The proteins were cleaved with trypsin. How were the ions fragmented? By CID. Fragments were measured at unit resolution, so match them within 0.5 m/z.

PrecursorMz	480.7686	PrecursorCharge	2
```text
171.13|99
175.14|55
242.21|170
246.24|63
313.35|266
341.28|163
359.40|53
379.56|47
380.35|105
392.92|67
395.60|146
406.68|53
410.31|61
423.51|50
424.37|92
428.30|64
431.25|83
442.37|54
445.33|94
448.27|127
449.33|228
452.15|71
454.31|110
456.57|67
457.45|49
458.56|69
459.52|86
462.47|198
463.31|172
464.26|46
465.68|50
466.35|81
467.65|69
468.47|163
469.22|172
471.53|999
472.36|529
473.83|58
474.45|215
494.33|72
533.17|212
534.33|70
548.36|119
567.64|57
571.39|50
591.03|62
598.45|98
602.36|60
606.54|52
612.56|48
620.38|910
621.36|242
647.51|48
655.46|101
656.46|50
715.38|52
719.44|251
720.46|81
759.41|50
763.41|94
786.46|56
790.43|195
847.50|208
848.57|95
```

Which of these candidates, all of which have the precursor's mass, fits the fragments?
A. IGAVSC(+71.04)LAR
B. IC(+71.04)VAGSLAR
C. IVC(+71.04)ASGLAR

Option A.

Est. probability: 0.90
Labelled peaks:
175.14 → y1
246.24 → y2
359.40 → y3
620.38 → y5
719.44 → y6
790.43 → y7
847.50 → y8
424.37 → y8++
171.13 → b2
242.21 → b3
428.30 → b5
715.38 → b7
786.46 → b8
410.31 → b5-H2O
341.28 → b4 or y3-H2O
471.53 → prec-H2O++
621.36 → y5 13C
720.46 → y6 13C
848.57 → y8 13C